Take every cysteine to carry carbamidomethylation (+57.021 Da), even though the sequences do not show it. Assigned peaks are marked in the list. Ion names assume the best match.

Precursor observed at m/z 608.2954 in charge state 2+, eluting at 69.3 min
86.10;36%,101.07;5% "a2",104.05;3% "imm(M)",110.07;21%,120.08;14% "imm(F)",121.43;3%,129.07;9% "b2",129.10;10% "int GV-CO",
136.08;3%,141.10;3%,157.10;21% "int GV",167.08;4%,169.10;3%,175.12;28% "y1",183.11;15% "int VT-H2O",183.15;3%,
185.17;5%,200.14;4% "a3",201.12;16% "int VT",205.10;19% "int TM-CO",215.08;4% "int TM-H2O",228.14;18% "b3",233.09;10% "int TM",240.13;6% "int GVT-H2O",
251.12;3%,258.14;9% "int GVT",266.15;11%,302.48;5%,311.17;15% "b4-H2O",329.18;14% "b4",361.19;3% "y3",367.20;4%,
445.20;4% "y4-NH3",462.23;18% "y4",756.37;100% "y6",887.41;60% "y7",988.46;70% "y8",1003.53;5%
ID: AGVTMFFTGER
Reliability: 99%
PTMs: none
Precursor mass error: +0.7 ppm
Bonds covered: 7 of 10
Precursor neutral mass: 1214.576 Da
Stretches of unproven order: A1-G2, G9-E10

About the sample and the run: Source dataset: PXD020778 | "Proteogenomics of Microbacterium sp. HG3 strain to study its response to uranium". The sample originates from Microbacterium sp. Conditions of this sample: strain: HG3. Digested with trypsin. MS instrument: Q Exactive HF.